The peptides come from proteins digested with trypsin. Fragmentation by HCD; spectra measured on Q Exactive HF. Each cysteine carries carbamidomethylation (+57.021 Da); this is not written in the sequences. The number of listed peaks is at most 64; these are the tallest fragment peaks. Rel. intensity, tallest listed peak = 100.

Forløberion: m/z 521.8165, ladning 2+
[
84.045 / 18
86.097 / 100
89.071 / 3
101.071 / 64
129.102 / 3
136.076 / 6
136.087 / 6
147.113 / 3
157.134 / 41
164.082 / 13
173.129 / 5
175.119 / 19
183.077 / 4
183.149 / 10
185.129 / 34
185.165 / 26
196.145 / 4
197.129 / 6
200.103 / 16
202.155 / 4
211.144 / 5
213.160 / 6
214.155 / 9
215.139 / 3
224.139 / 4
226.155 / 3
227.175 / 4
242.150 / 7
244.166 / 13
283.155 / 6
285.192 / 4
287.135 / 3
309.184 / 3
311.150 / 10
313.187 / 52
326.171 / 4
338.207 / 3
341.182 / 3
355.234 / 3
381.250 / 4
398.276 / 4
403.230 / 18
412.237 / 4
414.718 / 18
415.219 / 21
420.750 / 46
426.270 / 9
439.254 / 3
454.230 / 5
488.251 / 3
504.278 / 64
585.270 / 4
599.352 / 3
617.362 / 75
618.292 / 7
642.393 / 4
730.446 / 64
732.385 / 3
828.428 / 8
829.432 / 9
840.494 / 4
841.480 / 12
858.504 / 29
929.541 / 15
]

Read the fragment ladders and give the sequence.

At charge 2+, a precursor m/z of 521.8165 gives a neutral mass of 1041.618 Da.

Take water plus a proton (19.018) as the start and read the y series from the C-terminus:
y1 175.119: +156.101 = R
y3 403.230: +228.111 = possibly D + L/I, or E + V, or M + P (order not shown)
y4 504.278: +101.048 = T
y5 617.362: +113.084 = L/I
y6 730.446: +113.084 = L/I
y7 858.504: +128.058 = Q
y8 929.541: +71.037 = A
Spacing between the final y ion and MH+: 113.08 = L/I

b series, N-terminal end first, starting from the mass of a proton (1.007):
b2 185.129: +184.122 = possibly A + L/I (order not shown)
b3 313.187: +128.058 = Q
b4 426.270: +113.083 = L/I

Result: LAQLLT(228.111 Da)R, incomplete where a mass is shown. L is written for L/I.

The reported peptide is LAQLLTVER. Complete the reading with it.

The gap of 228.111 is VE, calculated 228.111.
Total: 1041.618 Da calculated, 1041.618 Da from the precursor.

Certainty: firm
Peak labels:
- 86.097: L/I immonium
- 617.362: y5
- 730.446: y6
- 101.071: Q immonium
- 504.278: y4
- 313.187: b3
- 420.750: y7-H2O++
- 157.134: a2
- 185.129: b2
- 858.504: y7
- 175.119: y1
- 84.045: E-H2O immonium
- 403.230: y3
- 200.103: internal AQ
- 929.541: y8
- 841.480: y7-NH3
- 214.155: internal QL-CO
- 426.270: b4
- 242.150: internal QL
- 197.129: internal LT-H2O
- 398.276: a4
- 227.175: internal LL
- 840.494: y7-H2O
- 285.192: a3
- 309.184: y5++
- 287.135: y2-NH3
- 355.234: internal QLL
- 215.139: internal LT
- 599.352: y5-H2O